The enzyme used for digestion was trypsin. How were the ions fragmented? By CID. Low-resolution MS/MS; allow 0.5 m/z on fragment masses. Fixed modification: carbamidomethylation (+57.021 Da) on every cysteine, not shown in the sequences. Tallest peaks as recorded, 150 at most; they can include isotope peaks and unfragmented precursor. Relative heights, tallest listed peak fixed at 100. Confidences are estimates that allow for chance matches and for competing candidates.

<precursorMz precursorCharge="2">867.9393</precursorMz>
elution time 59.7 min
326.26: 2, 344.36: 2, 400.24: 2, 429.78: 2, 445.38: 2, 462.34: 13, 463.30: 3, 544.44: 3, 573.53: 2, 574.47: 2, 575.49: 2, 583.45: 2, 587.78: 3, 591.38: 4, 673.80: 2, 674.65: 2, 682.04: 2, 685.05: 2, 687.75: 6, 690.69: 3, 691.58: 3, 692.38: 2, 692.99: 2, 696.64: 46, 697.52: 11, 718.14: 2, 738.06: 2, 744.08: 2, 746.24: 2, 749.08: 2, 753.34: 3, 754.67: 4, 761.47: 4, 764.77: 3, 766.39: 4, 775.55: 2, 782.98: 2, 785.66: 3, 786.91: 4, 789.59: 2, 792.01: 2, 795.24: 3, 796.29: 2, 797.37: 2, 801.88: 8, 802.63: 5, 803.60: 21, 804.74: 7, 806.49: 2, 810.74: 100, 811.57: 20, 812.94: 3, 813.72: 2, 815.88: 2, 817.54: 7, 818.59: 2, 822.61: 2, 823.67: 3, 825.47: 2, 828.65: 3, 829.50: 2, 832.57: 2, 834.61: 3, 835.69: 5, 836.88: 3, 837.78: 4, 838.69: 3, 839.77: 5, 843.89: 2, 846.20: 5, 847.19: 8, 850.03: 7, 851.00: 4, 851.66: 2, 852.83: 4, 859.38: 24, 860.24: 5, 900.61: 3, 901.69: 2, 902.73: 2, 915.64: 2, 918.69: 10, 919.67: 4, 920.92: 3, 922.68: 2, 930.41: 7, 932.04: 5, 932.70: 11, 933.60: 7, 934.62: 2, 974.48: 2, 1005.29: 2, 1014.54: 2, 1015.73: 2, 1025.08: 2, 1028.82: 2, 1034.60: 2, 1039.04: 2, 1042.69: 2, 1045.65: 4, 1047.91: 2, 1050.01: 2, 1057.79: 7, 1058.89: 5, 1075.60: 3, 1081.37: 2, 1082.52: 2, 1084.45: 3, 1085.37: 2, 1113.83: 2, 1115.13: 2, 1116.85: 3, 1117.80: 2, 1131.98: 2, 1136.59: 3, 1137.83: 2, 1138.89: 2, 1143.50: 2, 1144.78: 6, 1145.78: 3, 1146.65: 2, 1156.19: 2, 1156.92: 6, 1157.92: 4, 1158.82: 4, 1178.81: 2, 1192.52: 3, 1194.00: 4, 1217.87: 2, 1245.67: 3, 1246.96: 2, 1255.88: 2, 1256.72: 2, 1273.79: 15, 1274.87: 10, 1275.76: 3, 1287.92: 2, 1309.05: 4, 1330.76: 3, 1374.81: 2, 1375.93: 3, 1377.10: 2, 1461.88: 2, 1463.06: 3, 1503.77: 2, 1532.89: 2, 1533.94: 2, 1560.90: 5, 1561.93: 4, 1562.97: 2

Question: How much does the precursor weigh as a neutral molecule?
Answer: With 1.00728 as the proton mass, (m/z − 1.00728) × 2 = 1733.864 Da.

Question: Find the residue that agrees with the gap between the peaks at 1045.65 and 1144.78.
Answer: The match is valine (V): gap 99.13, residue mass 99.07.

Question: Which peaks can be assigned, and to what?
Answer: b3-H2O (326.26); y4 (462.34); y4 iso1 (463.30); b5-H2O (544.44); y5 (591.38); y12^2 (696.64); y7-H2O (785.66); y7 (803.60); y7 iso1 (804.74); y14^2 (810.74); b7 (817.54); b7 iso1 (818.59); parent-H2O^2 (859.38); y8-H2O (900.61); y8 (918.69); y8 iso1 (919.67); b8 (932.70); b8 iso1 (933.60); b9 (1045.65); b10 (1144.78); b10 iso1 (1145.78); b11 (1273.79); b11 iso1 (1274.87); b12 (1374.81); b13 (1461.88); b13 iso1 (1463.06); b14 (1560.90); b14 iso1 (1561.93)

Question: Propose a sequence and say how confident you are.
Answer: DVESMVRDLVETSVR
Reliability: 99%

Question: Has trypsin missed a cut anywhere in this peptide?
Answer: Uncut after R7; total 1.